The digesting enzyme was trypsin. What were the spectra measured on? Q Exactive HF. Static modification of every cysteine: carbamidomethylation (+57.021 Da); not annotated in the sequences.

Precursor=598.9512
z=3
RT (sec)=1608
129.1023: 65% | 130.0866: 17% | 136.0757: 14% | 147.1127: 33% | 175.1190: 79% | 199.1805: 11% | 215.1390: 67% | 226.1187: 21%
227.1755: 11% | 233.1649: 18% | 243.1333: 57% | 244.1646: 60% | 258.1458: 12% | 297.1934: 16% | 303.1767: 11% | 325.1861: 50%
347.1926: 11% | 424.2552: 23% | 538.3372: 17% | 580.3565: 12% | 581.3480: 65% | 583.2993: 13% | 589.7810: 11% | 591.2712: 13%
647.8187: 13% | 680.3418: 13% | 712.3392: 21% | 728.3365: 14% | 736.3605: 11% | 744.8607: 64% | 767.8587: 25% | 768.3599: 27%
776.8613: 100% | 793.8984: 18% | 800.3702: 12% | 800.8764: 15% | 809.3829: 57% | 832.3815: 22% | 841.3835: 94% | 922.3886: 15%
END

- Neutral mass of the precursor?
  The expression (m/z − 1.00728) × 3 evaluates to 1793.832 Da.

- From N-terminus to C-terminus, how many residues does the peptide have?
  Residues: 15.

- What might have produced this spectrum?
  IEEEEERTTALM[+15.9949]AEK (prob. 0.99)

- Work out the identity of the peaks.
  129.1023 y1-H2O+, 130.0866 y1-NH3+, 147.1127 y1+, 215.1390 a2+, 243.1333 b2+, 258.1458 y2-H2O+, 347.1926 y3+, 583.2993 y10++, 647.8187 y11++, 680.3418 y12-CH4SO++, 712.3392 y12++, 744.8607 y13-CH4SO++, 767.8587 y13-H2O++, 768.3599 y13-H2O++ M+1, 776.8613 y13++, 809.3829 y14-CH4SO++, 832.3815 y14-H2O++, 841.3835 y14++

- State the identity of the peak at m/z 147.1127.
  The ion at m/z 147.1127 is y1+, corresponding to the last residue (K), charge 1+.